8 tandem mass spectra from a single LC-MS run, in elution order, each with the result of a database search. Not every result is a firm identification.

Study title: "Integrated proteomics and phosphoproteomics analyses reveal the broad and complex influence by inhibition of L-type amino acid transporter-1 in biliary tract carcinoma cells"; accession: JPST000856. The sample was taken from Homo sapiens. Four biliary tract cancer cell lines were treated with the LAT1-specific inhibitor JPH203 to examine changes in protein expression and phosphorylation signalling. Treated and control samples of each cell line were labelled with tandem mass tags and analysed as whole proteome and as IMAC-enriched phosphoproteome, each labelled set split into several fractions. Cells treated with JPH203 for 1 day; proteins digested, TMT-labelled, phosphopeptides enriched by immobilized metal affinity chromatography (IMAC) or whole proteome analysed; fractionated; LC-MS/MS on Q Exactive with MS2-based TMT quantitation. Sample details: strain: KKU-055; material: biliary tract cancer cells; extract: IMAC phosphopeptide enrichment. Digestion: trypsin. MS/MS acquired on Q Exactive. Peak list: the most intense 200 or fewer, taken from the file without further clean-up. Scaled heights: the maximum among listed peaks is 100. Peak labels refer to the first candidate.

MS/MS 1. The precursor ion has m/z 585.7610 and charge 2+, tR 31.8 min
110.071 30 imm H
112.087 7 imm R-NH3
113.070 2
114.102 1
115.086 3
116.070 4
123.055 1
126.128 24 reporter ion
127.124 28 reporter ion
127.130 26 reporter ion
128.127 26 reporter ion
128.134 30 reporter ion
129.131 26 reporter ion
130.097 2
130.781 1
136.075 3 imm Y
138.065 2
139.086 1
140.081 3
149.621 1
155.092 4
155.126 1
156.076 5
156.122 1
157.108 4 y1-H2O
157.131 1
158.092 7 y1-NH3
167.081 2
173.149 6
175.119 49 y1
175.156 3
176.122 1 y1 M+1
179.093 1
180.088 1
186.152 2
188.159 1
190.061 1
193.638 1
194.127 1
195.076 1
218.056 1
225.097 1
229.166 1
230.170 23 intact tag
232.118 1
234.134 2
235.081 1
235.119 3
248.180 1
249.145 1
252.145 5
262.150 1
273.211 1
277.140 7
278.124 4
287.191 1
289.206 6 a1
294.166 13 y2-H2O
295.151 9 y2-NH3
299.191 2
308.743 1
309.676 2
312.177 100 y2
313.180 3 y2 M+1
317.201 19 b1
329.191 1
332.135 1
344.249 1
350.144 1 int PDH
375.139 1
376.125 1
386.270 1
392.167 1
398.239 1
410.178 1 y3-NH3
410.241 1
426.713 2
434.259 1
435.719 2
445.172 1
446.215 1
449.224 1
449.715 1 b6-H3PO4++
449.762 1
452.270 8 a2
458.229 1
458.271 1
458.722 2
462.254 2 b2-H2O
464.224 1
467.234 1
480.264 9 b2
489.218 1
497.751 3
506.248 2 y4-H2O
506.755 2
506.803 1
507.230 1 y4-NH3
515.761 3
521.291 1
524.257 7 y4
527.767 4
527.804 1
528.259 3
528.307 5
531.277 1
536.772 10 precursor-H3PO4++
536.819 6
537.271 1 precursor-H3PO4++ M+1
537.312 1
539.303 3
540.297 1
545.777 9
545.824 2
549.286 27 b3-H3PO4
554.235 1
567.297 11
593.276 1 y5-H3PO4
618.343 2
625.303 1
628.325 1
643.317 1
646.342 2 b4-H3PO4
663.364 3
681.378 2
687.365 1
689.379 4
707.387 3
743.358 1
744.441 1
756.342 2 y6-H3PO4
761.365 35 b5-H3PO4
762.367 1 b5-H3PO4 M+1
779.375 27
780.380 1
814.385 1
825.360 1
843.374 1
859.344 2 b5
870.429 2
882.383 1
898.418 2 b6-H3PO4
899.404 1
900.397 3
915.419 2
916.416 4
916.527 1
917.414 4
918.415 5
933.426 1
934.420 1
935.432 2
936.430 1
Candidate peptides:
* (tmt)-SYS(ph)PDHR, probability 99%

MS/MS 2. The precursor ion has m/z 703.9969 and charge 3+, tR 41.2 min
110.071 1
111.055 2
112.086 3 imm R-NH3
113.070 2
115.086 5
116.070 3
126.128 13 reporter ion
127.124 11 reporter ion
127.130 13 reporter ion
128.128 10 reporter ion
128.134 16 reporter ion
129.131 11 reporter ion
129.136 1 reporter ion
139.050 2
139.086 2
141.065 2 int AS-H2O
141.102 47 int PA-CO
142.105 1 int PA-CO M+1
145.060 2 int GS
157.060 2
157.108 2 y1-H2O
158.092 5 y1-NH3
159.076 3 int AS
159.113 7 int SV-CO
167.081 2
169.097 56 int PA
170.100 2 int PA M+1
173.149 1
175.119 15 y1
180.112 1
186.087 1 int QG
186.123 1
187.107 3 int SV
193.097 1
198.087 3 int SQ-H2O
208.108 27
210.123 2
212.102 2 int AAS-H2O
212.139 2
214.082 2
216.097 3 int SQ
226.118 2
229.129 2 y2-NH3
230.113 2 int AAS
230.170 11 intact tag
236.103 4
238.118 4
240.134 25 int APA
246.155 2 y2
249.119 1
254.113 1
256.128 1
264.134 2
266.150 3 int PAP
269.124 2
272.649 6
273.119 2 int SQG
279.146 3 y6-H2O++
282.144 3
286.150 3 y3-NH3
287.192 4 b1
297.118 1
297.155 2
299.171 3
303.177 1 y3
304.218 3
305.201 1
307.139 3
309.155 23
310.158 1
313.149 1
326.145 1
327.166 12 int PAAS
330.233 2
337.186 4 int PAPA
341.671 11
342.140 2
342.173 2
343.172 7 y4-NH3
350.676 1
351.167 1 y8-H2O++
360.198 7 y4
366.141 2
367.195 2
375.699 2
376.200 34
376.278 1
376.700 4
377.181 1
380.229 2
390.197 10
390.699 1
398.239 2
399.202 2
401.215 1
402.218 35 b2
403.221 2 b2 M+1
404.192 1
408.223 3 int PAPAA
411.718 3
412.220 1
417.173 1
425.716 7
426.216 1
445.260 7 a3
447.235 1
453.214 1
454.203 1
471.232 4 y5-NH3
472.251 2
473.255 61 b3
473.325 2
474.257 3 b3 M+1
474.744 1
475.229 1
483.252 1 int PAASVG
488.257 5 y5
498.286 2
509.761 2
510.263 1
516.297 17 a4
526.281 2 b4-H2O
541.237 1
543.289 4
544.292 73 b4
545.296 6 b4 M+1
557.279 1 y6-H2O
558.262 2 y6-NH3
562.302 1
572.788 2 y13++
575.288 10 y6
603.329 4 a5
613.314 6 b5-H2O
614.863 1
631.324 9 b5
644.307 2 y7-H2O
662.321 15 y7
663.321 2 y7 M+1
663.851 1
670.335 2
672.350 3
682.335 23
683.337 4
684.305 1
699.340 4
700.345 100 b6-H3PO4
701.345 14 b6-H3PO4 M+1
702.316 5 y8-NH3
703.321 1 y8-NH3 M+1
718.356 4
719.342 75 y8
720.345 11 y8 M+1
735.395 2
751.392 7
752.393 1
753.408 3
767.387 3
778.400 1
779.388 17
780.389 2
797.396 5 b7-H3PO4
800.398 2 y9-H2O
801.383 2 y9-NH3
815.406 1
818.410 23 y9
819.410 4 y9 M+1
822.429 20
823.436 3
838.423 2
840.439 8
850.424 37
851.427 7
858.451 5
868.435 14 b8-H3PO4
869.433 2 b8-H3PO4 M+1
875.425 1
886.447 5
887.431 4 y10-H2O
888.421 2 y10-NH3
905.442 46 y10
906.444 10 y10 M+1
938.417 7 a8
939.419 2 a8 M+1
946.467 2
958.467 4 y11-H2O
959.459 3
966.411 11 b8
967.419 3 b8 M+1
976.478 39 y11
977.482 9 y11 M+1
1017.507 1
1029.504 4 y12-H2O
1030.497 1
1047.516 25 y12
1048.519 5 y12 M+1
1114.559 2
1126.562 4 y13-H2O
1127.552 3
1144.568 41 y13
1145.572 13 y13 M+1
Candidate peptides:
* (tmt)-GDAASS(ph)PAPAASVGSSQGGAR, probability 99%

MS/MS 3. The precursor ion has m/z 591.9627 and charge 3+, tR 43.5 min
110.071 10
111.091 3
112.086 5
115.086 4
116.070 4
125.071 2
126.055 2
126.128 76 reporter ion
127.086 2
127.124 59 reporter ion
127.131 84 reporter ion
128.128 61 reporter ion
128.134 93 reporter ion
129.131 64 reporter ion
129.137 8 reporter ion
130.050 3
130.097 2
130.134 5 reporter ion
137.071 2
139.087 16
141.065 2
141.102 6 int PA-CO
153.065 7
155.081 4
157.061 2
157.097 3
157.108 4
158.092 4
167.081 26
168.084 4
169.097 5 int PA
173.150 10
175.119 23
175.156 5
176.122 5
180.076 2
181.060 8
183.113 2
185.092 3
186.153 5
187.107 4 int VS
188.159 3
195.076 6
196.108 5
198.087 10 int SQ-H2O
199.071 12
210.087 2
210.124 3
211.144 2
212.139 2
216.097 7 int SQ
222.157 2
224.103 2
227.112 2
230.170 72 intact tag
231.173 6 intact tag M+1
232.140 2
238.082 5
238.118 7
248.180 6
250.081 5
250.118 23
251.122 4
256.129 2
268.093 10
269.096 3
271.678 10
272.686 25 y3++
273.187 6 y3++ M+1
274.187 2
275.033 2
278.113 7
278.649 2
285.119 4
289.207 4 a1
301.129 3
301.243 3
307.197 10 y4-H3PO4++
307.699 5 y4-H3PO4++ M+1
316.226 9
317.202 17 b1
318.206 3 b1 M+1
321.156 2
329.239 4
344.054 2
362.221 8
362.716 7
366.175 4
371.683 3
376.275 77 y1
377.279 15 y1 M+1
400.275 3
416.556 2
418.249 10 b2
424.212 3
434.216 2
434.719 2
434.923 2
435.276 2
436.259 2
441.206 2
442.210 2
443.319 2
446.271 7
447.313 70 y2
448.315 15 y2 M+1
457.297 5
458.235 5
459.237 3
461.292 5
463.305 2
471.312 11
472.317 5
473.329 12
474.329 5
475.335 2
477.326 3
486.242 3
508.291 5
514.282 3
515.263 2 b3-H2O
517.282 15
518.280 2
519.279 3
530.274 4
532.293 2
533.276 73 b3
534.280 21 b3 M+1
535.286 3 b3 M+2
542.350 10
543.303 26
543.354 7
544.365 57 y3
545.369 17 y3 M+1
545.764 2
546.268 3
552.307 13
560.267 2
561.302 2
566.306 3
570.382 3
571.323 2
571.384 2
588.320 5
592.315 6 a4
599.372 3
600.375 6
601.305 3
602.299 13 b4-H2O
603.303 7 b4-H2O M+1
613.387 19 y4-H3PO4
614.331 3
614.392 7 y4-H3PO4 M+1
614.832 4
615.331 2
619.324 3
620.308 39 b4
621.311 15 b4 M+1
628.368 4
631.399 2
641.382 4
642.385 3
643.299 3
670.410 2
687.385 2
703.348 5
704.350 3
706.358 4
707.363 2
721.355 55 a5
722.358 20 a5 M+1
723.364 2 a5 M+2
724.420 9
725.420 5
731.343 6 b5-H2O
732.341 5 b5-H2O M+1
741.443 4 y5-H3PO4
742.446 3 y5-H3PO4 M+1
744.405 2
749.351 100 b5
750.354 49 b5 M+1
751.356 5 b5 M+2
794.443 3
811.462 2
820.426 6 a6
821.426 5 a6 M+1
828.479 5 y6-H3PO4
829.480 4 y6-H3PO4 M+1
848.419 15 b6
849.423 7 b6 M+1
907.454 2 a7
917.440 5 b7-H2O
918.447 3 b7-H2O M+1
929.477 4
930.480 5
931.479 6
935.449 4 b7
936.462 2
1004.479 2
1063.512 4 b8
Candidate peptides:
* (tmt)-STDSEVSQS(ph)PAK(tmt), probability 99%

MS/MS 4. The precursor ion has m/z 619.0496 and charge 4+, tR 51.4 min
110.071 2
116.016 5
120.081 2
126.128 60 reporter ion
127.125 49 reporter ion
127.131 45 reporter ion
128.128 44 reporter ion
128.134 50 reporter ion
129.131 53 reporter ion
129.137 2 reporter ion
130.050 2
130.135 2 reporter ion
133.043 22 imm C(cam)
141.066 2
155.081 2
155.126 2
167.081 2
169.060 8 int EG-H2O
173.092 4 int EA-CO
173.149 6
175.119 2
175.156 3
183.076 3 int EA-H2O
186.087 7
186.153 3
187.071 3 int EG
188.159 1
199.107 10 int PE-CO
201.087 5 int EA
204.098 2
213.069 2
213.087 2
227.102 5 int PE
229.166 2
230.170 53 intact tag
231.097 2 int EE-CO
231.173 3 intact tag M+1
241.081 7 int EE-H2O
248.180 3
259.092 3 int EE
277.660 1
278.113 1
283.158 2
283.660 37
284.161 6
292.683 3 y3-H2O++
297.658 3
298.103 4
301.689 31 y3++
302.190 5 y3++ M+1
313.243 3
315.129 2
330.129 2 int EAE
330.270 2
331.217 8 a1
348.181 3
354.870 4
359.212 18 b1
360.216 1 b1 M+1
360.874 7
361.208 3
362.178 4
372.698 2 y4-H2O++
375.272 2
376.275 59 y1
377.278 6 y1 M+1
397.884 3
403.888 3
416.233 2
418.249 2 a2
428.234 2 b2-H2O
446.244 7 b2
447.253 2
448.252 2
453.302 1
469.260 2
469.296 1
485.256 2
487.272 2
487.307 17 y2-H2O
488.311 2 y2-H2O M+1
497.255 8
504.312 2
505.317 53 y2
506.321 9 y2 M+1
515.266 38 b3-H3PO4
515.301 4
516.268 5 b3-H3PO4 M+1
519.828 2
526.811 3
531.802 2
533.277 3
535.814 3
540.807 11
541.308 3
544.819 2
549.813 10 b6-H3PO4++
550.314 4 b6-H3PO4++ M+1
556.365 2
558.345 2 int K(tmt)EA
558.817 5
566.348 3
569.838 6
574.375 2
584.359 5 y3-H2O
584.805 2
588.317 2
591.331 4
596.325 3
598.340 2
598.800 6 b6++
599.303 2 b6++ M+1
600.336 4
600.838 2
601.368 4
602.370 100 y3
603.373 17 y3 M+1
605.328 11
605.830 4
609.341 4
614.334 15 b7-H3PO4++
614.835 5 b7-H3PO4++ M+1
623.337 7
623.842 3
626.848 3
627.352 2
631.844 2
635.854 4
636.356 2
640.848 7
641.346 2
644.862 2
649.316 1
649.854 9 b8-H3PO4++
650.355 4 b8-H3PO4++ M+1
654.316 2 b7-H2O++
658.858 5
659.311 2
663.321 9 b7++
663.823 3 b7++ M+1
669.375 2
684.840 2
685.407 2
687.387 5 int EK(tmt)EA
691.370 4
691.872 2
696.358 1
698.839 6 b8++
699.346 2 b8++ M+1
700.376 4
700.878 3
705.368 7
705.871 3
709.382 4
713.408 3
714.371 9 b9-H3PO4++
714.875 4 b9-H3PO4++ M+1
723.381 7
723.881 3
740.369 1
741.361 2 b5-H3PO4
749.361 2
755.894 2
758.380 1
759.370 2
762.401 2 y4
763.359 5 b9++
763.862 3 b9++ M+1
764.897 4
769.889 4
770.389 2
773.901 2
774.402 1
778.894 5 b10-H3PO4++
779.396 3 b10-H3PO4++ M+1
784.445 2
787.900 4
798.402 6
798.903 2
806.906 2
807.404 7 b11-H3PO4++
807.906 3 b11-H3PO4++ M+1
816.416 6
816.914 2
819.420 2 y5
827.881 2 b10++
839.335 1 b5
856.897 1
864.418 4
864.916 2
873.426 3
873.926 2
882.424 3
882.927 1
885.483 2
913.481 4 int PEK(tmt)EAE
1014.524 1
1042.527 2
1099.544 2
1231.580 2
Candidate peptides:
* (tmt)-ESS(ph)PEK(tmt)EAEEGC(cam)PEK(tmt), probability 98%

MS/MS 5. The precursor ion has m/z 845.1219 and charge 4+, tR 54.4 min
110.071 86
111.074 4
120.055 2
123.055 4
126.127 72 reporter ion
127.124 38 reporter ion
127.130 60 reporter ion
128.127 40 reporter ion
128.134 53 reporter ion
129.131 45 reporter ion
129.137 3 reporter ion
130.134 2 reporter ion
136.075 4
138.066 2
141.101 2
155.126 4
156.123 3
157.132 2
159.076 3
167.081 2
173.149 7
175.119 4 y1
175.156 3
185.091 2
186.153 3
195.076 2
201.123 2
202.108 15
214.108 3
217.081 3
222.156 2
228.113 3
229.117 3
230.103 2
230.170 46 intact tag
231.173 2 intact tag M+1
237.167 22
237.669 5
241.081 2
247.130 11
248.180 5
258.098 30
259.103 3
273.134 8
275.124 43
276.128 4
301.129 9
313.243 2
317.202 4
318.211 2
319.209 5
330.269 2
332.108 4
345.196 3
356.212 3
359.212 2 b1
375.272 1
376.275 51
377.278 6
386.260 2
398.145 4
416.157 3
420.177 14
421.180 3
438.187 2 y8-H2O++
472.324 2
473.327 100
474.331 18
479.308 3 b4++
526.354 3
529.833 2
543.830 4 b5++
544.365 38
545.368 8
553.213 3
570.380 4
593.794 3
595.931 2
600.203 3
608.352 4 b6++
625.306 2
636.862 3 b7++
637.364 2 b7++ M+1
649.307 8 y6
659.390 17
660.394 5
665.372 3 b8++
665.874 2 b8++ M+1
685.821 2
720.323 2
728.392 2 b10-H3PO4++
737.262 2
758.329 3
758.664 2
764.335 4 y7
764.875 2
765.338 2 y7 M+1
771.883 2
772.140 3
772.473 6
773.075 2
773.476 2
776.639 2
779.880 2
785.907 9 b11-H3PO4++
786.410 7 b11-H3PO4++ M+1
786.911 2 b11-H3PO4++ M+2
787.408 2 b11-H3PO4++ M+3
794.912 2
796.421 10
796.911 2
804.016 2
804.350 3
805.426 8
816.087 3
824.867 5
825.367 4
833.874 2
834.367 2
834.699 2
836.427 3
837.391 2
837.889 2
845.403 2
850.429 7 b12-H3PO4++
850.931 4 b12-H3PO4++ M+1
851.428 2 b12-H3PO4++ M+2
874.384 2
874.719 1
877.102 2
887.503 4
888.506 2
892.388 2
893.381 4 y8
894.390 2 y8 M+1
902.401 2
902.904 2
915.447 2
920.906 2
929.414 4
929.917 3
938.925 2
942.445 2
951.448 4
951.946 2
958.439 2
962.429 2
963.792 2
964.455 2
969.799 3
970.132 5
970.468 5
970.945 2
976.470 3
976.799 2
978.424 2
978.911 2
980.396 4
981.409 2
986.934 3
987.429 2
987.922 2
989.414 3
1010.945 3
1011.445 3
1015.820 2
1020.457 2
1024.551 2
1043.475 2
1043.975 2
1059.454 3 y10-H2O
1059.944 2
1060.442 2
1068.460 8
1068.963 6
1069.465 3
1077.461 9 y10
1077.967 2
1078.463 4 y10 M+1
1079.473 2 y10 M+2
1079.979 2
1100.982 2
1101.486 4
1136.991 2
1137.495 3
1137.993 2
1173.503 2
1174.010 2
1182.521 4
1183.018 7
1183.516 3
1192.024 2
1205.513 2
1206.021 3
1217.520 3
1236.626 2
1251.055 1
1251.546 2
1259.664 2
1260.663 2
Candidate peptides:
* (tmt)-EK(tmt)LQEEGGGS(ph)DEEETGSPSEDGMQSAR, probability 75%
* (tmt)-EK(tmt)LQEEGGGSDEEETGS(ph)PSEDGMQSAR, probability 10%
* something else, probability 15%

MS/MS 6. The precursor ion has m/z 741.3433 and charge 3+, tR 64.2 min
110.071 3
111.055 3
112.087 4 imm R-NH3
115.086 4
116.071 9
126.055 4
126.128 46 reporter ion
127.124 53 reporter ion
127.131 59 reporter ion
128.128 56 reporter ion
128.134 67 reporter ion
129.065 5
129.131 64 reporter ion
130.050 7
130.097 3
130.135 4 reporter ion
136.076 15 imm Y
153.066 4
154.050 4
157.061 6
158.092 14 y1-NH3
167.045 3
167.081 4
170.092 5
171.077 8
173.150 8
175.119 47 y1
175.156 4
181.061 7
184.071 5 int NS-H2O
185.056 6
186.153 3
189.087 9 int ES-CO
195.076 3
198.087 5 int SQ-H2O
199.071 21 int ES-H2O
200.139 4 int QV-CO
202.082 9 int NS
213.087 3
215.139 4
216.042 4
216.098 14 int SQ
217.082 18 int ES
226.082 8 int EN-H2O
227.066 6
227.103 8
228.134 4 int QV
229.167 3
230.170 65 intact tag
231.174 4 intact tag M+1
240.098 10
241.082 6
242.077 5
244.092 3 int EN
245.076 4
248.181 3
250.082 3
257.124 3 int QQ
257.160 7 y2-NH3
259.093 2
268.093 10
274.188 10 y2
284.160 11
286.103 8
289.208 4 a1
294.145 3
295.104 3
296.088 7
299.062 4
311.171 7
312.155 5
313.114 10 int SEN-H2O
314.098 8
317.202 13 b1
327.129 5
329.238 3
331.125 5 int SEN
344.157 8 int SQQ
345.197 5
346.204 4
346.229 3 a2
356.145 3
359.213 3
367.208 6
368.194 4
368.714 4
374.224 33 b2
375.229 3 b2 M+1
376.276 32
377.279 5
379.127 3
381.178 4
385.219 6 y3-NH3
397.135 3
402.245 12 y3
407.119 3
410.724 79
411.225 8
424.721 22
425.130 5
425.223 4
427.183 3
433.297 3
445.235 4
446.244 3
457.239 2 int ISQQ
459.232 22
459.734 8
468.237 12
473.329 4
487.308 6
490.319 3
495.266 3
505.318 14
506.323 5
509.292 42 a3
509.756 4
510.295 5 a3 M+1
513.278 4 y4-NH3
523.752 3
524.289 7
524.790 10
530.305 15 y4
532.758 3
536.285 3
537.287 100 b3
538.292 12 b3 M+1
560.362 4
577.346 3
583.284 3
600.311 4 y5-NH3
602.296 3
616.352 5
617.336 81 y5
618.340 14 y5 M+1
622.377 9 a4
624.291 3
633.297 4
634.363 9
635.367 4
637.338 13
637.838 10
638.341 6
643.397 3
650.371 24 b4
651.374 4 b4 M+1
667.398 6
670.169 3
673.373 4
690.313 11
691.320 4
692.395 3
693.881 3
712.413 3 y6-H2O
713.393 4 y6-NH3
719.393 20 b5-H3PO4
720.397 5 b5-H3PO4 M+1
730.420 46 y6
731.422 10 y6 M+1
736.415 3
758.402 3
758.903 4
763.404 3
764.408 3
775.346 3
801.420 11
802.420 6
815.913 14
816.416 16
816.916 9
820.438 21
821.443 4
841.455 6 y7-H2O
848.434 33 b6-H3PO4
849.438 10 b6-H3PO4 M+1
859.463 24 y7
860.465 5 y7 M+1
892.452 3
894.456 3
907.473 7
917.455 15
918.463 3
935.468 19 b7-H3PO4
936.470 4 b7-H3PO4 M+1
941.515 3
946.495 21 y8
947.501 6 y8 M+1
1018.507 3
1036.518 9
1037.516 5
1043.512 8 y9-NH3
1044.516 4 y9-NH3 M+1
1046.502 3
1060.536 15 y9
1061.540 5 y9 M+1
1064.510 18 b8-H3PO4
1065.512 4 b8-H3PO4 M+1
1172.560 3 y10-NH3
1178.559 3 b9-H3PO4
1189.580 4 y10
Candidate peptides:
* (tmt)-SGYIS(ph)ESENSEISQQVR, probability 98%

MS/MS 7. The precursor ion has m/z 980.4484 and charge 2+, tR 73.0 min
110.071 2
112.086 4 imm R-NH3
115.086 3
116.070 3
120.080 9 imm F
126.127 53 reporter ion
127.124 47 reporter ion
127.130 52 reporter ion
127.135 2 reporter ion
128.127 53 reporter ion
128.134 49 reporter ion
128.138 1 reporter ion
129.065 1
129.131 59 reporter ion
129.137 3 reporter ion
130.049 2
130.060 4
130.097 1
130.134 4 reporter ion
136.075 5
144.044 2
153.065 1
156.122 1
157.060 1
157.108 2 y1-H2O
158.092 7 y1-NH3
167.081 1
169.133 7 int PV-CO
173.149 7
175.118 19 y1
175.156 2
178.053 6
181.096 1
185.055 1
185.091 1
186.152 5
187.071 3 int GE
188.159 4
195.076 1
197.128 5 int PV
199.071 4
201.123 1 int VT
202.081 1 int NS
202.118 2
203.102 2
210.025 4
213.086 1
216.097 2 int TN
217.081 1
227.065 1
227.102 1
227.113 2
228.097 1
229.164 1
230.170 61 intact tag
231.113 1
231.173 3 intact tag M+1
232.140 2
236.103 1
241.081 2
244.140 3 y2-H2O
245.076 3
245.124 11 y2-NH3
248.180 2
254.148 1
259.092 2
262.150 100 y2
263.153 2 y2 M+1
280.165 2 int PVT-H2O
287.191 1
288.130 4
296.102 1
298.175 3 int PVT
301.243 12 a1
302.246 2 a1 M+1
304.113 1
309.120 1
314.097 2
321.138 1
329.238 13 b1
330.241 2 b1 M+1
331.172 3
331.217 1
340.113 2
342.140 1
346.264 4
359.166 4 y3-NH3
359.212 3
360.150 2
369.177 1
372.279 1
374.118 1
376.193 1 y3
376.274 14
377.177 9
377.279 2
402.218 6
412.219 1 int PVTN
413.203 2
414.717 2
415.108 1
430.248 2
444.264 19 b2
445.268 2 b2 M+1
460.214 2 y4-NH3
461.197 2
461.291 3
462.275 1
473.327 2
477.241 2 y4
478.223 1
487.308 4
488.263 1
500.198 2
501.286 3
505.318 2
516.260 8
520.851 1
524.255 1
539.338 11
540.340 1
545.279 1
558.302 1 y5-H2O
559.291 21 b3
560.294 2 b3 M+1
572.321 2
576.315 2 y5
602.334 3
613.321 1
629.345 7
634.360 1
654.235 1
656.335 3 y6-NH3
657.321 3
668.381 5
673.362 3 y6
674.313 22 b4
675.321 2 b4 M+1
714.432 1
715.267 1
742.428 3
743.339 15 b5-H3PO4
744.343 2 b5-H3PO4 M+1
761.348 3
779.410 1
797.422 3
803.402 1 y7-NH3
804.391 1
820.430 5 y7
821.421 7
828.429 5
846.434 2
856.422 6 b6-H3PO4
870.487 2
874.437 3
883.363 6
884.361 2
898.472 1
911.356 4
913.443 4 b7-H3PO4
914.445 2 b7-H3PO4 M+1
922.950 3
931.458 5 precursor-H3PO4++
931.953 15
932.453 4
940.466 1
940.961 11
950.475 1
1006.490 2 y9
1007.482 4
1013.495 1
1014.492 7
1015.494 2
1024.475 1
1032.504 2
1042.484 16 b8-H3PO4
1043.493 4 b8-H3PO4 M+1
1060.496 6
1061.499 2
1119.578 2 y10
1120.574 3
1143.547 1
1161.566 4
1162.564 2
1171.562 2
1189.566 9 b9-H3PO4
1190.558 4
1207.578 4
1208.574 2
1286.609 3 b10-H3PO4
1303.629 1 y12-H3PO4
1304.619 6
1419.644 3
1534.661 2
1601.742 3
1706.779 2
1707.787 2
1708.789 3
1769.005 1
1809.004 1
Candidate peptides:
* (tmt)-VDDDS(ph)LGEFPVTNSR, probability 99%

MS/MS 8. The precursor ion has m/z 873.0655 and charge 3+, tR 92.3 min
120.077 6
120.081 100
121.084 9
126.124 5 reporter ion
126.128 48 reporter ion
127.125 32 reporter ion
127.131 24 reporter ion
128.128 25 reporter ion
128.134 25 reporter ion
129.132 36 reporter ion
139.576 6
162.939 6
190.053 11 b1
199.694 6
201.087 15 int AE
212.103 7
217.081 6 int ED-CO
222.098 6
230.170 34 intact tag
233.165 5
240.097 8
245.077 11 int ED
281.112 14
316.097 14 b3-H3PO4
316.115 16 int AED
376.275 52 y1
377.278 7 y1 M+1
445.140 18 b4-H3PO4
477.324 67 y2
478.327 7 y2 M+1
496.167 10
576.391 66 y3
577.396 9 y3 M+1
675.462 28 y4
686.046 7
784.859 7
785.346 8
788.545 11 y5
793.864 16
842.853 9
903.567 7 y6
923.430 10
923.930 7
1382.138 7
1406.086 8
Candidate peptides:
* (ac)-M(ox)S(ph)GEDEQQEQTIAEDLVVTK(tmt), probability 85%
* something else, probability 15%